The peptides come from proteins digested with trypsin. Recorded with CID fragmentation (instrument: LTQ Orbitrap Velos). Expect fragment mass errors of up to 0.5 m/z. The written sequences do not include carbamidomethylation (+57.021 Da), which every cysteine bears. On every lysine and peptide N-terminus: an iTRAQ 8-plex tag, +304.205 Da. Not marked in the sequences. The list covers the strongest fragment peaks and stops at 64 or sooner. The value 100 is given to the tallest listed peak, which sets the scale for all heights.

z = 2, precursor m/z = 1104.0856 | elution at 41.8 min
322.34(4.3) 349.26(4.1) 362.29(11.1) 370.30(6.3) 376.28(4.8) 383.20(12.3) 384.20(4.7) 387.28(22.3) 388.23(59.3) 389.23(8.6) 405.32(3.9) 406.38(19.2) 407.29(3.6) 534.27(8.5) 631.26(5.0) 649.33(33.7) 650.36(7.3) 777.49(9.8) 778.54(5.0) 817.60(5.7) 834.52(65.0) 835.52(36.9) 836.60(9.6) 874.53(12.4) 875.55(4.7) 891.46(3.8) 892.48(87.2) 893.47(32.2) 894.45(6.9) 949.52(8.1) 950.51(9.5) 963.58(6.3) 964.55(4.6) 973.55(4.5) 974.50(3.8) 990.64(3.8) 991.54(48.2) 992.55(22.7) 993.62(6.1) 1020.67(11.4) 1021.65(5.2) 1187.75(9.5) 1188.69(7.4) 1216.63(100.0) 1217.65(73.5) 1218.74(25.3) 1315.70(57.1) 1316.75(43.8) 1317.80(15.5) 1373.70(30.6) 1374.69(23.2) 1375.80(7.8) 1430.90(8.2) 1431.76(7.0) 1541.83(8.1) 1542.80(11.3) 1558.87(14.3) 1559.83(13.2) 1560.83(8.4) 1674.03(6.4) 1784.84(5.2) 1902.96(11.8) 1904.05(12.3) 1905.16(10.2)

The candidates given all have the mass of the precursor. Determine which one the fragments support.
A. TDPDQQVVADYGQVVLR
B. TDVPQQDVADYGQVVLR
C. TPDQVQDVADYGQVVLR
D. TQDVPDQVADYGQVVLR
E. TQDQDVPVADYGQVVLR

E.

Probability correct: 99%
Ion assignments: y3-NH3 at 370.30; y3 at 387.28; b1 at 406.38; b1 13C at 407.29; b2 at 534.27; b3-H2O at 631.26; b3 at 649.33; b3 13C at 650.36; b4 at 777.49; b4 13C at 778.54; y7-NH3 at 817.60; y7 at 834.52; y7 13C at 835.52; b5-H2O at 874.53; b5 at 892.48; b5 13C at 893.47; y8 at 949.52; a6 at 963.58; b6-H2O at 973.55; b6 at 991.54; b6 13C at 992.55; y9 at 1020.67; y9 13C at 1021.65; b8 at 1187.75; b8 13C at 1188.69; y11 at 1216.63; y11 13C at 1217.65; y12 at 1315.70; y12 13C at 1316.75; b10 at 1373.70; b10 13C at 1374.69; y13 at 1430.90; y13 13C at 1431.76; y14-NH3 at 1541.83; y14 at 1558.87; y14 13C at 1559.83; y15 at 1674.03; y16-NH3 at 1784.84; b15-NH3 at 1902.96; b15-NH3 13C at 1904.05